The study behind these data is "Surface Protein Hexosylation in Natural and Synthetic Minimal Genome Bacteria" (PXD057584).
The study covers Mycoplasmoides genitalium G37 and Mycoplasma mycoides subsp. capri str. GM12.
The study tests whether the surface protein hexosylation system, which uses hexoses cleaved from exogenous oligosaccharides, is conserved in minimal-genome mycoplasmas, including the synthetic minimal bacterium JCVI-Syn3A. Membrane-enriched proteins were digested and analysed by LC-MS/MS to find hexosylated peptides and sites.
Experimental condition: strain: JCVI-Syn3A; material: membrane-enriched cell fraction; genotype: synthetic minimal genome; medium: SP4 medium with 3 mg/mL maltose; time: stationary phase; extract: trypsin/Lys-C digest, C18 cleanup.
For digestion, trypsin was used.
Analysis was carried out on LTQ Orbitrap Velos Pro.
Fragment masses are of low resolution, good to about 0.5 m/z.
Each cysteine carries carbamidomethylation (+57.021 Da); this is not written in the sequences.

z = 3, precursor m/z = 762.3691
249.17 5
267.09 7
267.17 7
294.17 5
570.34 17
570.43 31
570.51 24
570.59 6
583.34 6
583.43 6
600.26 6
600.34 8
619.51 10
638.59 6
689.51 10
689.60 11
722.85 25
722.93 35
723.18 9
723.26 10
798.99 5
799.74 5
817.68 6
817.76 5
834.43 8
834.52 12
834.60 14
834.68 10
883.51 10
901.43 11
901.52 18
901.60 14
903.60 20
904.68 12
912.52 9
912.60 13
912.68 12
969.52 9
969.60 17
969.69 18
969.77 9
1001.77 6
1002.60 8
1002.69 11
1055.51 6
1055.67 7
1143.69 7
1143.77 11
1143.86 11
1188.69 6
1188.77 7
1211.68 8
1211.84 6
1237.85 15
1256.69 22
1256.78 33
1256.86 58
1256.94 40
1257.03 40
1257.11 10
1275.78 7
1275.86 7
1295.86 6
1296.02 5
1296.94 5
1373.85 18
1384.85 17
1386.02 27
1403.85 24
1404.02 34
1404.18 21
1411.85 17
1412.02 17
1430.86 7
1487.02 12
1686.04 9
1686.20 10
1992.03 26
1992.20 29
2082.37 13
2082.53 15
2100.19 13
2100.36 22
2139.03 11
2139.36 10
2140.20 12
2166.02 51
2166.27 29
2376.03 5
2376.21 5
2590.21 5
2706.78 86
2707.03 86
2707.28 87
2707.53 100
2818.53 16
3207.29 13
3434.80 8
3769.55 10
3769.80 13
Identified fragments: 294.17 -> y2, 570.43 -> y4, 912.60 -> y8, 969.69 -> y9, 1384.85 -> y13, 1686.20 -> y16, 2100.36 -> y20, 600.34 -> b6, 901.52 -> b9, 1002.69 -> b10, 1188.77 -> b12, 1373.85 -> b14, 1430.86 -> b15, 1992.20 -> b20, 2139.03 -> b21, 834.60 -> y16-H2O^2, 583.43 -> b6-NH3, 883.51 -> b9-H2O, 1055.67 -> b11-H2O
Peptide candidates:
#1 NAADDITSLTADQGGVGEYIFK [90%]
PTMs: none
Theoretical neutral mass: 2284.0859 Da
Precursor error: -0.2 ppm
Share of listed intensity explained: 15%
Backbone bonds with an ion: 11 of 21